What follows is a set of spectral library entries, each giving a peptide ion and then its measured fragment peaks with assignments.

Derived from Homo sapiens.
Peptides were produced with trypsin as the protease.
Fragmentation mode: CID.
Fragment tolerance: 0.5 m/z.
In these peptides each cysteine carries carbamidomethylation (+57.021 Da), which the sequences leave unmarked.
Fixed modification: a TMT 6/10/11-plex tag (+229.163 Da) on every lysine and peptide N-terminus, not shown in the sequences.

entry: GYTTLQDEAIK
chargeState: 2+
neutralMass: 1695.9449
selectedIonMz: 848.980
ms2:
  376.23: 114  # y1
  377.30: 45
  443.23: 36
  489.34: 45  # y2
  497.15: 30
  533.24: 37  # b3-H2O
  551.36: 32  # b3
  560.38: 61  # y3
  578.86: 35
  598.39: 31
  600.26: 42
  606.35: 33
  660.31: 38
  671.20: 31
  689.27: 148  # y4
  690.31: 100
  691.42: 46
  736.24: 70
  737.24: 45
  738.42: 57
  750.26: 72
  754.92: 33
  765.51: 50  # b5
  766.31: 75
  771.59: 75
  775.97: 54
  800.84: 33
  803.35: 49
  804.34: 57  # y5
  805.38: 52
  813.15: 43
  814.21: 42
  818.22: 67
  821.49: 243
  826.79: 76
  827.51: 107
  829.15: 49
  830.33: 42
  831.42: 999
  832.47: 136
  833.41: 31
  837.14: 32
  840.40: 349  # precursor-H2O++
  868.21: 40
  893.25: 32
  933.50: 46
  1008.61: 60  # b7
  1009.38: 179
  1109.31: 38
  1138.40: 106
  1147.29: 42
  1208.75: 58  # b9
  1209.71: 94
  1248.59: 31
  1321.67: 34  # b10
  1322.60: 115
  1340.56: 59
  1445.84: 85
  1469.62: 30
  1539.78: 42
  1540.81: 37
  1542.09: 80
  1542.99: 162
  1543.86: 175
Confidence: 0.99

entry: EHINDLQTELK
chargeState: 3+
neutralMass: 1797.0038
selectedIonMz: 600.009
ms2:
  371.61: 74
  376.22: 668  # y1
  377.26: 62  # y1 isotope
  415.30: 74
  419.81: 179  # b5++
  423.94: 64
  462.14: 76
  463.10: 70
  466.33: 94
  473.25: 64
  476.28: 309  # b6++
  486.22: 66
  488.04: 63
  489.20: 575  # y2
  490.20: 74  # y2 isotope
  520.17: 284
  522.97: 104
  526.17: 92
  527.98: 88
  533.86: 76
  535.90: 79
  539.45: 122
  540.39: 999  # b7++
  541.61: 86
  548.17: 146
  551.76: 76
  555.83: 102
  558.30: 97
  561.80: 114
  564.14: 63
  566.85: 221
  567.67: 543
  572.18: 79
  576.47: 165
  577.46: 63
  578.29: 130
  579.16: 239
  581.89: 955  # b8-H2O++
  585.17: 135
  586.46: 140
  588.10: 591
  590.50: 328  # b8++
  591.24: 211
  593.83: 989  # precursor-H2O+++
  618.12: 290  # y3
  619.03: 71  # y3 isotope
  646.37: 400  # b9-H2O++
  647.36: 66
  655.03: 587  # b9++
  655.68: 240
  677.93: 60
  702.14: 81
  703.12: 84
  711.07: 67
  711.80: 375  # b10++
  719.25: 306  # y4
  720.23: 161
  742.35: 82
  779.72: 80
  821.07: 61
  847.22: 125  # y5
  847.98: 73
  877.35: 70
  951.98: 79
Confidence: 0.99

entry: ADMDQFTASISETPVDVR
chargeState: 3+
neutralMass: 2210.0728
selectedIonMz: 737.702
ms2:
  274.21: 62
  376.31: 41
  499.20: 50
  510.74: 90
  519.62: 77
  546.27: 270
  547.10: 91
  548.83: 35
  554.96: 54
  555.70: 45
  558.47: 44
  581.13: 38
  585.30: 320  # y5
  586.27: 60  # y5 isotope
  589.91: 293  # b9-H2O++
  598.70: 86  # b9++
  607.11: 46
  610.91: 59
  617.35: 68
  623.64: 34
  624.38: 33
  631.04: 45
  641.36: 102
  646.48: 999  # b10-H2O++
  655.27: 109  # b10++
  675.88: 33
  685.37: 40
  686.23: 267  # y6
  687.26: 79  # y6 isotope
  688.00: 50
  690.04: 97  # b11-H2O++
  694.23: 34
  696.53: 57
  698.88: 347  # b11++
  702.46: 52
  705.34: 413
  710.99: 38
  715.25: 97
  716.24: 103
  717.40: 61
  719.53: 58
  721.57: 50
  725.50: 107
  726.15: 110
  728.61: 188
  754.32: 86  # b12-H2O++
  790.30: 49  # b5
  797.43: 60
  800.01: 33
  813.97: 344  # b13++
  815.32: 140  # y7
  816.39: 44  # y7 isotope
  884.37: 178  # y8-H2O
  902.48: 405  # y8
  903.50: 118  # y8 isotope
  937.41: 63  # b6
  960.79: 174
  970.99: 36
  997.36: 41
  1019.03: 61  # b17++
  1109.43: 40  # b8
  1178.53: 110  # b9-H2O
  1179.54: 53  # b9-H2O isotope
  1196.51: 37  # b9
Confidence: 0.99

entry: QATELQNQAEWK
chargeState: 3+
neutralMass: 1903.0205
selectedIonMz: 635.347
ms2:
  243.85: 59
  376.31: 665  # y1
  377.31: 152  # y1 isotope
  386.72: 83
  411.35: 69
  484.34: 78
  494.36: 121
  504.31: 117
  507.77: 247  # b7++
  508.67: 91
  526.32: 106
  562.35: 511  # y2
  563.45: 364
  564.62: 68
  566.68: 60  # y7++
  572.27: 819  # b8++
  582.46: 55
  590.78: 59
  591.89: 59
  598.79: 138
  600.36: 100
  602.92: 127
  603.54: 60
  605.26: 65
  607.27: 643  # b9++
  607.98: 999
  609.19: 68
  612.57: 81
  614.58: 124
  618.27: 82
  619.22: 163
  620.20: 76
  623.34: 107  # y8++
  624.42: 167
  625.23: 84
  629.08: 56
  643.66: 76
  659.22: 98  # b4
  661.29: 79
  663.31: 189
  664.13: 101
  672.30: 516  # b10++
  691.38: 207  # y3
  692.37: 254
  693.66: 92
  694.72: 118
  698.51: 56
  701.72: 82
  713.66: 137
  724.72: 181
  740.39: 64
  756.58: 87
  762.27: 252  # y4
  763.31: 91  # y4 isotope
  764.90: 205  # b11++ or y11-H2O++
  765.83: 420
  774.41: 64
  779.26: 73
  812.97: 97
  831.35: 103
  890.26: 68
  900.47: 132  # b6
  901.58: 100
  1005.65: 63
Confidence: 0.99

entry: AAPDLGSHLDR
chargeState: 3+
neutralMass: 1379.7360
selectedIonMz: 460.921
ms2:
  175.02: 59  # y1
  270.82: 49
  289.99: 38  # y2
  314.17: 61  # y5++
  314.96: 18
  337.25: 34
  337.94: 21
  342.84: 98  # y6++
  359.60: 42
  369.04: 19
  372.22: 38  # b2
  375.71: 19
  376.46: 19
  377.83: 26  # b6++
  388.18: 30
  390.28: 174  # y7-H2O++
  396.44: 22
  397.45: 19
  399.37: 999  # y7++
  400.53: 30
  403.12: 97  # y3
  404.32: 36  # y3 isotope
  405.16: 18
  409.82: 30
  410.59: 22
  411.84: 614
  415.93: 23
  420.96: 106  # b7++
  425.71: 19
  435.91: 42
  439.50: 25
  444.51: 97
  446.31: 27
  449.28: 82
  452.02: 193
  455.03: 391  # precursor-H2O+++
  473.24: 17
  475.81: 19
  480.72: 19
  489.72: 62  # b8++
  506.83: 20
  510.33: 21
  523.35: 18
  540.29: 65  # y4
  541.24: 19  # y4 isotope
  544.30: 26
  545.27: 20
  546.25: 40  # b9++
  547.23: 18
  572.31: 24
  584.25: 592  # b4
  585.26: 139  # b4 isotope
  603.63: 61
  604.38: 54
  627.15: 30  # y5
  673.18: 20
  674.27: 18
  684.24: 87  # y6
  685.32: 26  # y6 isotope
  697.35: 30  # b5
  698.21: 23
  707.40: 17
  754.41: 19
  841.46: 22  # b7
Confidence: 0.99

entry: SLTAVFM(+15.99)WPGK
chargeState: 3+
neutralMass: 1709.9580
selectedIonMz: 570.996
ms2:
  265.75: 317  # y3++
  295.14: 24
  310.72: 84
  311.43: 71
  350.17: 38
  358.82: 155  # y4++
  367.35: 31
  376.29: 84  # y1
  409.44: 111
  424.75: 126  # b6++
  425.39: 34
  432.36: 82  # y5++
  433.34: 211  # y2
  447.89: 23
  481.31: 58
  488.61: 53
  489.28: 81  # b7-H2O++
  490.10: 59
  495.94: 22
  497.06: 24
  497.69: 28
  498.37: 587  # b7++
  505.98: 119  # y6++
  510.85: 42
  512.25: 21
  514.41: 23
  522.01: 22
  529.68: 107
  530.33: 999  # y3
  531.31: 180
  535.74: 22
  545.01: 49
  545.97: 108
  546.93: 22
  549.68: 95
  559.31: 68
  562.05: 92
  564.98: 23
  577.22: 76
  577.97: 26
  591.45: 501  # b8++
  602.25: 41  # b4
  611.39: 28
  620.28: 79
  621.28: 55
  622.39: 20
  639.56: 43
  640.43: 60
  663.79: 24
  697.26: 37
  701.43: 195  # b5
  702.41: 46  # b5 isotope
  716.37: 150  # y4
  717.41: 46  # y4 isotope
  817.30: 20
  848.38: 62  # b6
  849.40: 30  # b6 isotope
  894.46: 43
  895.55: 27
  995.54: 378  # b7
  996.70: 116  # b7 isotope
  1090.61: 29
  1181.51: 104  # b8
  1182.60: 86  # b8 isotope
Confidence: 0.99